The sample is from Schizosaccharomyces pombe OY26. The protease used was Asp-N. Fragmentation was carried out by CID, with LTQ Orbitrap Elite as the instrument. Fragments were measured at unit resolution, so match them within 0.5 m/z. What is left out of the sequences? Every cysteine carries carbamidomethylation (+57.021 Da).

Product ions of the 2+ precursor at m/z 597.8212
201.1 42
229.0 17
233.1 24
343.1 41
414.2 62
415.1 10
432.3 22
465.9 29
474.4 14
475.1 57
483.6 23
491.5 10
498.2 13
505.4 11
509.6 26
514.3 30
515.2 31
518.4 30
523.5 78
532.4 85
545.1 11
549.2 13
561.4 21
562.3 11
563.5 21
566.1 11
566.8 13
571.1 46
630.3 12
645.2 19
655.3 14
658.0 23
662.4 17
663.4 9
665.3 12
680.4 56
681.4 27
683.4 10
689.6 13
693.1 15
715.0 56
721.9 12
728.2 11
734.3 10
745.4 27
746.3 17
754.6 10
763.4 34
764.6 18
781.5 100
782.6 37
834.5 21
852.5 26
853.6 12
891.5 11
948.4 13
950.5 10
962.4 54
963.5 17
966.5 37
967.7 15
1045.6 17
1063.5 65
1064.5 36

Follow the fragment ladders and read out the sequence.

The precursor ion (m/z 597.8212, charge 2+) has a neutral mass of 1193.628 Da.

y series read C-terminus first; origin at water plus a proton (19.018):
y2 233.1: +214.1 = a gap that could be D + V, or L/I + T
y4 432.3: +199.2 = a gap that could be A + K/Q
y6 680.4: +248.1 = a gap that could be F + T, or M(+15.99) + T
y7 781.5: +101.1 = T
y8 852.5: +71.0 = A
y9 966.5: +114.0 = N
From the final y ion to the whole peptide (MH+): 228.1 = a gap that could be D + L/I, or E + V, or M + P, or N + N

Series: b; read from: N-terminus; start: a proton (1.007):
b2 229.0: +228.0 = a gap that could be D + L/I, or E + V, or M + P, or N + N
b3 343.1: +114.1 = N
b4 414.2: +71.1 = A
b5 515.2: +101.0 = T
b7 763.4: +248.2 = a gap that could be F + T, or M(+15.99) + T
b8 891.5: +128.1 = K/Q
b9 962.4: +70.9 = A
b10 1063.5: +101.1 = T
What remains between the final b ion and the whole peptide (MH+, less water)? 113.1 = L/I

Reading, N- to C-terminus: (228.0 Da)NAT(248.2 Da)(K/Q)ATL (unresolved stretches are given as masses). Read L as L or I.

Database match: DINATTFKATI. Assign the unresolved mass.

228.0 = DI (calculated 228.111)
248.2 = TF (calculated 248.116)
The peptide's calculated mass is 1193.629 Da.

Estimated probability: 99%
Assigned peaks:
- 781.5: y7
- 532.4: b10^2
- 1063.5: b10
- 414.2: b4
- 680.4: y6
- 962.4: b9
- 201.1: a2
- 343.1: b3
- 782.6: y7 13C
- 966.5: y9
- 1064.5: b10 13C
- 763.4: b7
- 515.2: b5
- 745.4: b7-H2O
- 681.4: y6 13C
- 852.5: y8
- 233.1: y2
- 432.3: y4
- 834.5: y8-H2O
- 963.5: b9 13C
- 662.4: y6-H2O
- 1045.6: b10-H2O
- 229.0: b2
- 498.2: b5-NH3
- 853.6: y8 13C
- 891.5: b8
- 415.1: b4 13C